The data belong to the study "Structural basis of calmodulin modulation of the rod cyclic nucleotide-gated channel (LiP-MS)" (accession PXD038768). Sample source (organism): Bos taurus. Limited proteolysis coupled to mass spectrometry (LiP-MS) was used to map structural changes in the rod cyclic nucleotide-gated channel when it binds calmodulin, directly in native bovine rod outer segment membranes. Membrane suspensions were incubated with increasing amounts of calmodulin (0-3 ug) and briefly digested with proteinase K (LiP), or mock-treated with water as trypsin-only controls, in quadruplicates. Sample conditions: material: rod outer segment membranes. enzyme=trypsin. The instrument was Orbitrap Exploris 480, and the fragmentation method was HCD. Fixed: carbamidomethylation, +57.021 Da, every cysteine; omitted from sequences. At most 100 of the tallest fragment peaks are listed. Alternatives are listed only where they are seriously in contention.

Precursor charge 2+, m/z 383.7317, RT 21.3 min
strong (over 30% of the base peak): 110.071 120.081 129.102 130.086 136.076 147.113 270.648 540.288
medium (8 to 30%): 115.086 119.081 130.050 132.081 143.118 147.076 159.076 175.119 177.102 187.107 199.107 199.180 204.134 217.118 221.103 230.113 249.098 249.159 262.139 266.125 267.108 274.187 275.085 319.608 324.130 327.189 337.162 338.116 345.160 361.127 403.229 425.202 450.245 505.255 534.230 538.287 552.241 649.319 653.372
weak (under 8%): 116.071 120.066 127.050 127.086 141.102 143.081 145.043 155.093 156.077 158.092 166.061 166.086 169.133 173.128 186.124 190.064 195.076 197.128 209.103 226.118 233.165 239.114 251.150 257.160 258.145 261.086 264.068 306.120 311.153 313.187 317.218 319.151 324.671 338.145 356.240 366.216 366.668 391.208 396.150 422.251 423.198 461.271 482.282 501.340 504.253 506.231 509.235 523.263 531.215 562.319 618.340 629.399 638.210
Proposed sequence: HQALLGK - 99%
Mods: none; Matched intensity: 29%; Bond coverage: 6 of 6; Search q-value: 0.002; Protein match: ATP synthase subunit alpha (ATP5F1A, F1MLB8); Location: 519-525; Precursor neutral mass: 765.449 Da
Annotation: 110.07 = imm(H), 129.10 = y1-H2O, 130.09 = y1-NH3, 147.11 = y1, 186.12 = y2-H2O, 187.11 = y2-NH3, 204.13 = y2, 249.10 = b2-NH3, 266.13 = b2, 313.19 = internal QAL, 317.22 = y3, 319.15 = b3-H2O, 337.16 = b3, 422.25 = a4, 450.25 = b4, 501.34 = y5, 629.40 = y6